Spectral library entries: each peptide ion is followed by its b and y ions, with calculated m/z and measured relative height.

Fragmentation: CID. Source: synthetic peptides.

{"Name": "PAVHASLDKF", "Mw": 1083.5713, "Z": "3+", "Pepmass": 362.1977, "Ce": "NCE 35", "peaks": [[166.086,51,"y1"],[169.097,15,"b2"],[203.116,74,"b4(2+)"],[205.108,1,"y3(2+)"],[238.634,53,"b5(2+)"],[261.650,2,"y4(2+)"],[268.166,10,"b3"],[282.150,50,"b6(2+)"],[294.181,17,"y2"],[305.166,6,"y5(2+)"],[338.692,10,"b7(2+)"],[340.684,45,"y6(2+)"],[396.206,53,"b8(2+)"],[405.224,100,"b4"],[409.208,47,"y3"],[409.214,47,"y7(2+)"],[458.748,51,"y8(2+)"],[460.253,62,"b9(2+)"],[476.262,15,"b5"],[494.267,82,"y9(2+)"],[522.292,61,"y4"],[563.294,8,"b6"],[609.324,67,"y5"],[676.378,7,"b7"],[680.361,22,"y6"],[791.405,23,"b8"],[817.420,2,"y7"]]}

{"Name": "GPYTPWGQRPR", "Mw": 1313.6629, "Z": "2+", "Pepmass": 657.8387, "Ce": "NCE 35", "peaks": [[272.172,50,"y2"],[307.180,3,"y5(2+)"],[318.145,28,"b3"],[400.220,6,"y6(2+)"],[419.193,41,"b4"],[428.273,7,"y3"],[448.746,68,"y7(2+)"],[499.270,71,"y8(2+)"],[516.245,5,"b5"],[522.257,4,"b9(2+)"],[556.331,10,"y4"],[570.783,13,"b10(2+)"],[580.802,31,"y9(2+)"],[613.353,50,"y5"],[629.328,38,"y10(2+)"],[702.325,4,"b6"],[759.346,6,"b7"],[799.432,14,"y6"],[887.405,4,"b8"],[896.485,100,"y7"],[997.533,22,"y8"],[1043.506,56,"b9"],[1140.558,10,"b10"],[1160.596,12,"y9"],[1257.649,1,"y10"]]}

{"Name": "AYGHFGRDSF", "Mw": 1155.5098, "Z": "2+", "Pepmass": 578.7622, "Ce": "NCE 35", "peaks": [[166.086,1,"y1"],[235.108,5,"b2"],[253.118,3,"y2"],[291.138,1,"y5(2+)"],[292.129,2,"b3"],[317.143,1,"b6(2+)"],[364.672,1,"y6(2+)"],[368.145,1,"y3"],[395.193,4,"b7(2+)"],[429.188,24,"b4"],[433.201,45,"y7(2+)"],[452.707,32,"b8(2+)"],[461.712,97,"y8(2+)"],[496.223,42,"b9(2+)"],[524.246,5,"y4"],[543.244,31,"y9(2+)"],[581.268,5,"y5"],[633.278,3,"b6"],[728.336,100,"y6"],[789.379,4,"b7"],[865.395,8,"y7"],[904.406,5,"b8"],[922.417,30,"y8"],[991.438,3,"b9"],[1085.480,1,"y9"]]}

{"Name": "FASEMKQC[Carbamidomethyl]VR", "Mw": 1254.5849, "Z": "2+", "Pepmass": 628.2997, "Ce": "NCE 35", "peaks": [[219.113,7,"b2"],[274.187,3,"y2"],[306.145,4,"b3"],[345.689,2,"y5(2+)"],[411.210,13,"y6(2+)"],[411.694,13,"b7(2+)"],[434.218,25,"y3"],[435.187,8,"b4"],[475.731,6,"y7(2+)"],[491.710,2,"b8(2+)"],[519.247,100,"y8(2+)"],[541.244,2,"b9(2+)"],[554.766,32,"y9(2+)"],[562.277,65,"y4"],[566.228,10,"b5"],[690.372,41,"y5"],[694.323,6,"b6"],[821.412,46,"y6"],[822.381,25,"b7"],[950.455,12,"y7"],[982.412,4,"b8"],[1037.487,26,"y8"],[1081.480,10,"b9"],[1108.524,6,"y9"]]}

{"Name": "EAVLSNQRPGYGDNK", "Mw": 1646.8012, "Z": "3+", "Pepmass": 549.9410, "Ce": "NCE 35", "peaks": [[201.087,1,"b2"],[217.106,1,"y4(2+)"],[261.156,2,"y2"],[298.637,1,"y5(2+)"],[300.155,2,"b3"],[327.148,1,"y6(2+)"],[375.674,5,"y7(2+)"],[376.183,5,"y3"],[413.239,1,"b4"],[433.204,2,"y4"],[453.725,15,"y8(2+)"],[498.267,1,"b9(2+)"],[500.271,1,"b5"],[517.754,6,"y9(2+)"],[526.778,1,"b10(2+)"],[574.776,22,"y10(2+)"],[596.267,1,"y5"],[614.314,1,"b6"],[618.292,100,"y11(2+)"],[636.820,1,"b12(2+)"],[653.289,1,"y6"],[674.834,35,"y12(2+)"],[694.334,2,"b13(2+)"],[724.368,13,"y13(2+)"],[742.373,1,"b7"],[750.342,11,"y7"],[751.355,4,"b14(2+)"],[759.887,1,"y14(2+)"],[898.474,1,"b8"],[906.443,1,"y8"],[1034.501,1,"y9"],[1052.548,1,"b10"],[1348.660,1,"y12"]]}

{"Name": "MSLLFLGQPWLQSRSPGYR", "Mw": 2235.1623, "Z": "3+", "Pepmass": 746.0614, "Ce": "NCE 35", "peaks": [[219.080,1,"b2"],[290.148,1,"y5(2+)"],[332.164,4,"b3"],[338.182,1,"y2"],[368.198,1,"y6(2+)"],[395.204,2,"y3"],[445.248,5,"b4"],[475.744,3,"y8(2+)"],[492.257,2,"y4"],[532.286,3,"y9(2+)"],[579.289,4,"y5"],[592.316,7,"b5"],[625.325,6,"y10(2+)"],[673.852,34,"y11(2+)"],[705.400,21,"b6"],[737.881,42,"y12(2+)"],[762.422,6,"b7"],[766.392,100,"y13(2+)"],[822.934,39,"y14(2+)"],[829.448,6,"b14(2+)"],[890.480,11,"b8"],[896.468,85,"y15(2+)"],[921.490,5,"b16(2+)"],[950.001,4,"b17(2+)"],[950.480,3,"y8"],[953.010,18,"y16(2+)"],[987.533,8,"b9"],[1009.552,13,"y17(2+)"],[1031.533,5,"b18(2+)"],[1053.068,13,"y18(2+)"],[1063.564,2,"y9"],[1173.613,1,"b10"],[1249.644,1,"y10"],[1286.697,1,"b11"],[1346.696,1,"y11"],[1414.755,1,"b12"],[1474.755,1,"y12"]]}

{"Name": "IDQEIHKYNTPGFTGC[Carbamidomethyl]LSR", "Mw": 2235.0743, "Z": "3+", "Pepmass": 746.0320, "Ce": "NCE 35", "peaks": [[229.118,2,"b2"],[262.151,2,"y2"],[268.136,1,"y4(2+)"],[347.171,1,"y6(2+)"],[357.177,4,"b3"],[375.235,2,"y3"],[420.705,1,"y7(2+)"],[449.216,1,"y8(2+)"],[486.219,15,"b4"],[497.742,51,"y9(2+)"],[514.264,4,"b8(2+)"],[535.266,3,"y4"],[571.285,11,"b9(2+)"],[592.287,21,"y5"],[599.304,13,"b5"],[621.809,21,"b10(2+)"],[670.336,32,"b11(2+)"],[686.819,3,"y12(2+)"],[693.335,37,"y6"],[698.846,4,"b12(2+)"],[736.362,16,"b6"],[750.867,2,"y13(2+)"],[772.381,5,"b13(2+)"],[819.396,39,"y14(2+)"],[822.904,4,"b14(2+)"],[840.403,15,"y7"],[851.415,2,"b15(2+)"],[864.457,6,"b7"],[875.938,22,"y15(2+)"],[897.425,25,"y8"],[940.460,15,"y16(2+)"],[987.973,2,"b17(2+)"],[994.477,100,"y9"],[1004.489,6,"y17(2+)"],[1027.521,4,"b8"],[1062.002,3,"y18(2+)"],[1095.525,8,"y10"],[1141.564,7,"b9"],[1209.568,3,"y11"],[1242.611,19,"b10"],[1372.631,2,"y12"],[1396.686,1,"b12"],[1500.726,1,"y13"],[1543.754,1,"b13"]]}

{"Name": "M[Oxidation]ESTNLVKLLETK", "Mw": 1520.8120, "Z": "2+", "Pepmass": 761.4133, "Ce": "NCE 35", "peaks": [[248.160,32,"y2"],[277.085,17,"b2"],[364.117,6,"b3"],[366.237,1,"y6(2+)"],[377.203,18,"y3"],[415.771,3,"y7(2+)"],[460.231,1,"b8(2+)"],[465.165,3,"b4"],[472.313,7,"y8(2+)"],[490.287,33,"y4"],[516.773,8,"b9(2+)"],[529.334,5,"y9(2+)"],[573.315,15,"b10(2+)"],[579.208,12,"b5"],[603.371,49,"y5"],[623.374,66,"y11(2+)"],[688.361,25,"b12(2+)"],[692.292,36,"b6"],[731.466,100,"y6"],[791.360,26,"b7"],[830.535,54,"y7"],[919.455,10,"b8"],[943.619,28,"y8"],[1032.539,22,"b9"],[1057.662,29,"y9"],[1145.623,30,"b10"],[1158.709,27,"y10"],[1245.741,36,"y11"],[1274.666,57,"b11"],[1374.784,5,"y12"],[1375.714,18,"b12"]]}

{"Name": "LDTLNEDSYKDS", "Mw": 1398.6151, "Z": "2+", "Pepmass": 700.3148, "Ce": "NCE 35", "peaks": [[221.077,13,"y2"],[229.118,8,"b2"],[330.166,16,"b3"],[349.172,36,"y3"],[357.651,1,"y6(2+)"],[443.250,8,"b4"],[479.193,1,"y8(2+)"],[512.235,23,"y4"],[535.735,1,"y9(2+)"],[557.293,14,"b5"],[586.259,34,"y10(2+)"],[590.280,2,"b10(2+)"],[599.267,34,"y5"],[643.773,2,"y11(2+)"],[647.794,100,"b11(2+)"],[686.336,14,"b6"],[714.294,34,"y6"],[801.362,20,"b7"],[843.337,37,"y7"],[888.395,10,"b8"],[957.380,86,"y8"],[1051.458,46,"b9"],[1070.464,18,"y9"],[1171.511,41,"y10"],[1179.553,43,"b10"],[1286.538,6,"y11"],[1294.580,3,"b11"]]}

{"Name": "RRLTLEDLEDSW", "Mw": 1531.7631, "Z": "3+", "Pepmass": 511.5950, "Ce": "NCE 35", "peaks": [[157.108,1,"b2(2+)"],[205.097,12,"y1"],[264.174,1,"b4(2+)"],[292.129,4,"y2"],[313.210,1,"b2"],[385.238,1,"b6(2+)"],[407.156,2,"y3"],[426.294,1,"b3"],[442.751,2,"b7(2+)"],[527.341,1,"b4"],[536.199,1,"y4"],[563.814,12,"b9(2+)"],[621.328,13,"b10(2+)"],[640.425,1,"b5"],[649.283,1,"y5"],[664.844,100,"b11(2+)"],[764.310,1,"y6"],[884.495,1,"b7"],[893.352,1,"y7"]]}

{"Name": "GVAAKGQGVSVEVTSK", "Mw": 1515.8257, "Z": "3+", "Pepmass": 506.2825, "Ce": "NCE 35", "peaks": [[147.113,1,"y1"],[157.097,3,"b2"],[214.137,1,"b5(2+)"],[217.634,1,"y4(2+)"],[228.134,2,"b3"],[234.145,1,"y2"],[282.155,1,"y5(2+)"],[299.171,1,"b4"],[306.677,1,"b7(2+)"],[331.690,1,"y6(2+)"],[335.188,2,"b8(2+)"],[335.193,2,"y3"],[375.206,8,"y7(2+)"],[384.722,10,"b9(2+)"],[424.740,1,"y8(2+)"],[427.266,1,"b5"],[428.238,3,"b10(2+)"],[434.261,3,"y4"],[453.251,1,"y9(2+)"],[477.772,2,"b11(2+)"],[517.280,1,"y10(2+)"],[542.293,3,"b12(2+)"],[545.791,1,"y11(2+)"],[563.304,8,"y5"],[591.828,2,"b13(2+)"],[609.838,2,"y12(2+)"],[612.346,2,"b7"],[642.351,4,"b14(2+)"],[645.357,11,"y13(2+)"],[662.372,5,"y6"],[669.368,3,"b8"],[680.875,100,"y14(2+)"],[685.867,1,"b15(2+)"],[749.404,20,"y7"],[768.436,5,"b9"],[848.472,1,"y8"],[855.468,1,"b10"],[905.494,1,"y9"],[954.537,1,"b11"],[1083.579,1,"b12"],[1090.574,1,"y11"]]}

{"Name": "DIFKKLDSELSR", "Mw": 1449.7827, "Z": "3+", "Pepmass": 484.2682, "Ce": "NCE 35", "peaks": [[175.119,1,"y1"],[188.121,1,"y3(2+)"],[229.118,5,"b2"],[252.642,1,"y4(2+)"],[252.644,1,"b4(2+)"],[262.151,3,"y2"],[296.158,1,"y5(2+)"],[316.692,1,"b5(2+)"],[353.672,1,"y6(2+)"],[373.234,1,"b6(2+)"],[375.235,9,"y3"],[376.187,2,"b3"],[410.214,1,"y7(2+)"],[474.261,2,"y8(2+)"],[474.263,2,"b8(2+)"],[504.278,4,"y4"],[504.282,4,"b4"],[538.785,19,"b9(2+)"],[591.310,16,"y5"],[595.327,1,"b10(2+)"],[611.843,100,"y10(2+)"],[632.377,8,"b5"],[638.843,1,"b11(2+)"],[668.385,1,"y11(2+)"],[706.337,6,"y6"],[745.461,1,"b6"],[819.421,5,"y7"],[860.488,1,"b7"],[947.516,6,"y8"],[947.520,6,"b8"],[1075.611,1,"y9"],[1076.562,1,"b9"],[1189.646,1,"b10"]]}